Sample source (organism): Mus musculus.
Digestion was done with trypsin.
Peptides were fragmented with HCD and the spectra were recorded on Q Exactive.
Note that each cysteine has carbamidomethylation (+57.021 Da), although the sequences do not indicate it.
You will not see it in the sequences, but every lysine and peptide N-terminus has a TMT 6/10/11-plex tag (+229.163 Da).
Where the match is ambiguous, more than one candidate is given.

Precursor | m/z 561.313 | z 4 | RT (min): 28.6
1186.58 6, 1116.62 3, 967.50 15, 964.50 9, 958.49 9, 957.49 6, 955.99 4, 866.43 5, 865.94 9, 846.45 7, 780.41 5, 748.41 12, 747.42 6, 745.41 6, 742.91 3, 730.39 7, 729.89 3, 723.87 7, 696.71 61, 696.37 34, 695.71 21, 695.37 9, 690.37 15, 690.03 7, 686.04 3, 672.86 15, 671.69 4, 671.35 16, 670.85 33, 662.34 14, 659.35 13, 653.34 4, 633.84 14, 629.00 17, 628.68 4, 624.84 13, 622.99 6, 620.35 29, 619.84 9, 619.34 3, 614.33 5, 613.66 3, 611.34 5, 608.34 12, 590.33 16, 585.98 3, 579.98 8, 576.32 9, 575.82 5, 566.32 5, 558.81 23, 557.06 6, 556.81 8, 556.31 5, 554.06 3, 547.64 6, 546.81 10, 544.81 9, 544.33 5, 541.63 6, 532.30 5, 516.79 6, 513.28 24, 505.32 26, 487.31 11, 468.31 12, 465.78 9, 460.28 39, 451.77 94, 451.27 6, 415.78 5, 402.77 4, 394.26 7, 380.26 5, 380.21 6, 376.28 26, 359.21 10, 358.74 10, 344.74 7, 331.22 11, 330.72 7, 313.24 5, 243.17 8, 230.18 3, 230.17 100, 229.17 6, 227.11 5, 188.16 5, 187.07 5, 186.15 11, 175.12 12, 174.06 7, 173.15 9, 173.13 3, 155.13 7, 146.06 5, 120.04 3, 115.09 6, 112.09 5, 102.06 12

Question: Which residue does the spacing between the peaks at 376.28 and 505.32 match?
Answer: Gap: 129.04 | Match: glutamate (E) | Residue mass: 129.04

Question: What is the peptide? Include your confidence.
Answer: EKADW[Trp->Kynurenin]SSLSRDEK - high

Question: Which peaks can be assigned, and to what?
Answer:
102.06	immonium E
112.09	immonium R-NH3
230.17	whole tag
331.22	a1
358.74	b2²⁺
359.21	b1
376.28	y1
380.21	y4-NH3²⁺
394.26	b3²⁺
451.77	b4²⁺
487.31	y2-H2O
505.32	y2
532.30	y7²⁺
541.63	b10³⁺
544.33	internal KAD
546.81	b5²⁺
556.81	precursor-H2O⁴⁺
557.06	precursor-NH3⁴⁺
575.82	y8²⁺
579.98	b11³⁺
590.33	b6²⁺
620.35	y3
622.99	b12³⁺
624.84	b7-H2O²⁺
628.68	y12³⁺
633.84	b7²⁺
662.34	y9-NH3²⁺
670.85	y9²⁺
846.45	y5-NH3

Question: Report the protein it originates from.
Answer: Cytochrome c oxidase subunit 4 isoform 1, mitochondrial (Cox4i1, P19783), residues 66 to 78.

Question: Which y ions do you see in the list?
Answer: y1, y2, y3, y7, y8, y9 and y12.

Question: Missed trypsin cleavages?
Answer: Yes, 2; the enzyme did not cut after K2 and R10.

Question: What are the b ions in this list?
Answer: b1, b2, b3, b4, b5, b6, b7, b10, b11 and b12.